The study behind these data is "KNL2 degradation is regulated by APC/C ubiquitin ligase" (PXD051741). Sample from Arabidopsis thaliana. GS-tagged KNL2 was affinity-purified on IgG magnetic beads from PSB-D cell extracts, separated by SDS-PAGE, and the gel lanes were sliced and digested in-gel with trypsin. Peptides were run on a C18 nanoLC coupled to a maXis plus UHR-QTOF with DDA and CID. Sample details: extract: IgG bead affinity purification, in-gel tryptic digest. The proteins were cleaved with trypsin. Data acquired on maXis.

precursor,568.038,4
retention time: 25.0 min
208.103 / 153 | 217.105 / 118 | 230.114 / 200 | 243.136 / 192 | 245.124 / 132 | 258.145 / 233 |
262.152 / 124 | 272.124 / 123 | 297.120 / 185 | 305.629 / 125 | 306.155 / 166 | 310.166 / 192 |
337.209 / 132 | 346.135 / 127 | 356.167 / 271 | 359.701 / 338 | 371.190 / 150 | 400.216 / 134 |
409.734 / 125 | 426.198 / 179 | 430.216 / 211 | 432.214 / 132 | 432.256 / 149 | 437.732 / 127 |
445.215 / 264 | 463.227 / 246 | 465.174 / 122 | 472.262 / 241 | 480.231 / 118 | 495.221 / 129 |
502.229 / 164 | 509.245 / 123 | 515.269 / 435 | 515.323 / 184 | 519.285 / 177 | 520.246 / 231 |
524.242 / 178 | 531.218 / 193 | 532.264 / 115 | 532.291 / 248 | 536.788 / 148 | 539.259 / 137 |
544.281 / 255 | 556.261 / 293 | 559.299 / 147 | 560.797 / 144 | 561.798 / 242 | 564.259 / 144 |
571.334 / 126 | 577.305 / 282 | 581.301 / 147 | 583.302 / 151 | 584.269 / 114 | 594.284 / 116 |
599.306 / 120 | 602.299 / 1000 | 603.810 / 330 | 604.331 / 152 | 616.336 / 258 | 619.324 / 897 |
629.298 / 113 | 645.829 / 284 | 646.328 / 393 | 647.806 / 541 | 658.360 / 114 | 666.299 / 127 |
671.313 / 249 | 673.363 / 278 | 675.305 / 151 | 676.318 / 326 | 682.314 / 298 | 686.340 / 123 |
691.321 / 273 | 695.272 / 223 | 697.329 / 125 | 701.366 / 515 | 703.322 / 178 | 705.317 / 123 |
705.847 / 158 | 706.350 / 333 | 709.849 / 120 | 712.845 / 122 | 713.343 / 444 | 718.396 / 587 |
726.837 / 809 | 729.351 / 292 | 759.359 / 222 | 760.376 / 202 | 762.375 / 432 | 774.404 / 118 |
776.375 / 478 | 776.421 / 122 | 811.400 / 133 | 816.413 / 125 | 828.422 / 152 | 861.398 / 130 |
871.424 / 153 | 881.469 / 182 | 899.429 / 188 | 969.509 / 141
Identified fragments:
m/z 532.291: y5
m/z 619.324: y6
m/z 310.166: y6 2+
m/z 718.396: y7
m/z 359.701: y7 2+
m/z 603.810: y13 2+
m/z 705.847: y15 2+
m/z 556.261: b8
m/z 703.322: b9
m/z 430.216: b10 2+
m/z 306.155: b11 3+
m/z 532.264: b12 2+
m/z 647.806: b15 2+
m/z 432.214: b15 3+
m/z 691.321: b16 2+
m/z 726.837: b17 2+
m/z 776.375: b18 2+
m/z 515.269: y5-NH3
m/z 602.299: y6-NH3
m/z 701.366: y7-NH3
m/z 899.429: b11-NH3
m/z 682.314: b16-H2O 2+
m/z 258.145: int(SAV)
Candidates:
  GRGGGGGGFRGFSSGSAVVSGGSRR	good, 90%
Monoisotopic mass: 2268.1220 Da
Cleavages seen: 11 of 24
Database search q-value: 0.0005
From protein: Keratin, type II cytoskeletal 2 epidermal (KRT2, P35908)
Residues: 11-35
Observed mass: 2268.123 Da
Order taken from the database: G1-G8, S13-G15, G21-R25